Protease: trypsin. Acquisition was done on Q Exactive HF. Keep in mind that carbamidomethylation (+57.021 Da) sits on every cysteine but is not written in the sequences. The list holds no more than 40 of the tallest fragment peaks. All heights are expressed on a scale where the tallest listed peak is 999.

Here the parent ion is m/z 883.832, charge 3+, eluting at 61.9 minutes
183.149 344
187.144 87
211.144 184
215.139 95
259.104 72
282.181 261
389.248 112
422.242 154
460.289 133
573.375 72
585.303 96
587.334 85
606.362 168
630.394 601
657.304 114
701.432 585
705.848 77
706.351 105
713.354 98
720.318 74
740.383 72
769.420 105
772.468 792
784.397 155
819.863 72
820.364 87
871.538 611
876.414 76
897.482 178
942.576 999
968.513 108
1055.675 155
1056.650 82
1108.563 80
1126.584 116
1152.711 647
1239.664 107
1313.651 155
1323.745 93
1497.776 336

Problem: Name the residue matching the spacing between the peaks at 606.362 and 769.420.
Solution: Gap of 163.058 observed, consistent with residue mass 163.063 for tyrosine (Y).

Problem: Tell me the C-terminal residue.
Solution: Arginine (R)

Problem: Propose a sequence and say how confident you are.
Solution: LAPAGPVYQAGTLSGNPIAVAAGLATLR, probability 98%

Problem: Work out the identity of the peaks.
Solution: internal PI-CO at 183.15, internal TL-CO at 187.14, internal PI at 211.14, internal TL at 215.14, internal SGN at 259.10, b3 at 282.18, y3 at 389.25, internal PAGPV at 422.24, y4 at 460.29, y5 at 573.38, internal PAGPVY at 585.30, b7 at 606.36, y6 at 630.39, y7 at 701.43, b8 at 769.42, y8 at 772.47, y9 at 871.54, b9 at 897.48, y10 at 942.58, b10 at 968.51, y11 at 1055.68, b12-H2O at 1108.56, b12 at 1126.58, y12 at 1152.71, b13 at 1239.66, b16 at 1497.78